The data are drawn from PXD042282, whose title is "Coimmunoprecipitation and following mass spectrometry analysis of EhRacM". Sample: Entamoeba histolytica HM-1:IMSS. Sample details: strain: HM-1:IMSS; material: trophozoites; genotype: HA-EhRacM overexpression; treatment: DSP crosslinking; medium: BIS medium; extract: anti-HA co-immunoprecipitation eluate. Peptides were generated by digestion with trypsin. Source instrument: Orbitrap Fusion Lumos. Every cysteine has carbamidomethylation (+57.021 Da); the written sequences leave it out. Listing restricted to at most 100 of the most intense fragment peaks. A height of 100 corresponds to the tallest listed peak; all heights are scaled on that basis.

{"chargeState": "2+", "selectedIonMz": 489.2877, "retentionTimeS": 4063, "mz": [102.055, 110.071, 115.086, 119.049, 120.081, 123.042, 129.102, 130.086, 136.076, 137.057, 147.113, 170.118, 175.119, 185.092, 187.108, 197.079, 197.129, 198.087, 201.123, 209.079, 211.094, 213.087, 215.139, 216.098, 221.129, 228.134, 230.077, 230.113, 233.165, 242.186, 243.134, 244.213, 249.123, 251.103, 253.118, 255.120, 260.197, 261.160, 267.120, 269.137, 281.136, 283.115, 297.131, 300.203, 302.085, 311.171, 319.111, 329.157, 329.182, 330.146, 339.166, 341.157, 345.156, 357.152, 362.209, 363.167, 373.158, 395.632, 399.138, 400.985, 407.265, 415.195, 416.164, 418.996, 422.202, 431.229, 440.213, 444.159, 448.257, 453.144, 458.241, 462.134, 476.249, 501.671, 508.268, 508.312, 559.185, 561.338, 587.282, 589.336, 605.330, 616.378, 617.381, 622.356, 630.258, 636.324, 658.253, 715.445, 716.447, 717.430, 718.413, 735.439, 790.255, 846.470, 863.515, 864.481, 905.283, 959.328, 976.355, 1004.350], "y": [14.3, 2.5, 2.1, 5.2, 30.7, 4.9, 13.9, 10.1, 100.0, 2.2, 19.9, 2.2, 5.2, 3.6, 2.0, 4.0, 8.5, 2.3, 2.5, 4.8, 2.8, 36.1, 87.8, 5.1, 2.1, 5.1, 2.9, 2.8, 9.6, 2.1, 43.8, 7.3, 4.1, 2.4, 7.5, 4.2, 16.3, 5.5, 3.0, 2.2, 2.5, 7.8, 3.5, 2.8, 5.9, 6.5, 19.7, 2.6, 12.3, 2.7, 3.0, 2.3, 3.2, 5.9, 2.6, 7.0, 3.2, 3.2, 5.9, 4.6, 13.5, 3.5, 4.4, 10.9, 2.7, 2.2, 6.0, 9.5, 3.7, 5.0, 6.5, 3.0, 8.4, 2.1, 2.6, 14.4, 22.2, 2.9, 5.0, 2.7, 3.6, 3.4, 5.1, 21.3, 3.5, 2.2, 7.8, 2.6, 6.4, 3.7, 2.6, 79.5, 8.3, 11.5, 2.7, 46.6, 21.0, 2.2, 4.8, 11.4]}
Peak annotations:
215.139 → a2
735.439 → y6
864.481 → y7
243.134 → b2
120.081 → F immonium
622.356 → y5
147.113 → y1
260.197 → y2
508.312 → y4
102.055 → E immonium
129.102 → y1-H2O
407.265 → y3
329.182 → int LNT
846.470 → y7-H2O
130.086 → y1-NH3
233.165 → int FL-CO
476.249 → int LNTF
363.167 → int NTF
311.171 → int LNT-H2O
261.160 → int FL
228.134 → int LN
216.098 → int NT
249.123 → int TF
717.430 → y6-H2O
605.330 → y5-NH3
345.156 → int NTF-H2O
362.209 → int TFL
718.413 → y6-NH3
198.087 → int NT-H2O
242.186 → y2-H2O
221.129 → int TF-CO
Sequences that fit:
1. LELNTFLK	confident
Modified residues: none; Molecular formula: C46H76N10O13; Theoretical neutral mass: 976.5593 Da; Share of listed intensity explained: 52%; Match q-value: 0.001; Source protein: Chorein, putative (EHI_067970, C4LTZ3); Taxon: Entamoeba histolytica; Observed mass: 976.561 Da; Order not fixed by the main ion series: none